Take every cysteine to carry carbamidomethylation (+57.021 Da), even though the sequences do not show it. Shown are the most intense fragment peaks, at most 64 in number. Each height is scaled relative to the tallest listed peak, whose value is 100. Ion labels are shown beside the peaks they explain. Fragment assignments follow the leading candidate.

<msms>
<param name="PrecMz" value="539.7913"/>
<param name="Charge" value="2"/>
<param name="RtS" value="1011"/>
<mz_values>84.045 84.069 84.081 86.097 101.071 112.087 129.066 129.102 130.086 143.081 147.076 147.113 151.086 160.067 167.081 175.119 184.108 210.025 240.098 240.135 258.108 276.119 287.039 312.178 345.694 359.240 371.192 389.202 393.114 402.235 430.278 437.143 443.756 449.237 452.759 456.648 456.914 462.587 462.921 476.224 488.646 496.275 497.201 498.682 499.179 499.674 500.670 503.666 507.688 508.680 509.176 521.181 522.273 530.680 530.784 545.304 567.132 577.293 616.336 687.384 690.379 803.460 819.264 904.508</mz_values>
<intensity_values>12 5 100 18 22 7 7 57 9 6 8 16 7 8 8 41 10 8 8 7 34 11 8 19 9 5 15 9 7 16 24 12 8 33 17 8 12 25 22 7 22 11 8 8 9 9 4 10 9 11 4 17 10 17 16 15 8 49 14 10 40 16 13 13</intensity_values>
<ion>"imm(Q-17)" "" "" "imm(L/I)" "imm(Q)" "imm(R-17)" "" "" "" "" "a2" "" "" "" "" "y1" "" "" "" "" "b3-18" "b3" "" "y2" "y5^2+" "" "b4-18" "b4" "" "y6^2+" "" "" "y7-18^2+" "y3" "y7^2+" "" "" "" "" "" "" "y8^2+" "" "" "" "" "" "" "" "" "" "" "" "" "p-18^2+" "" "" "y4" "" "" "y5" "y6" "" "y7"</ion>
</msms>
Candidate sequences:
1. SSTLLQHHR, 0.99
Modifications: none
Chemical formula: C45H75N17O14
Calculated monoisotopic mass: 1077.5679 Da
Backbone bonds with an ion: 8 of 8
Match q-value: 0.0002
Precursor neutral mass: 1077.568 Da
Residues whose order the peaks leave open: none

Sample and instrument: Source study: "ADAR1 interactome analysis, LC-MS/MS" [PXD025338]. Source organism: Homo sapiens. Conditions of this sample: strain: HEK-293T; material: cells. The protein sample was treated with trypsin for digestion. Which instrument and fragmentation? Q Exactive and HCD.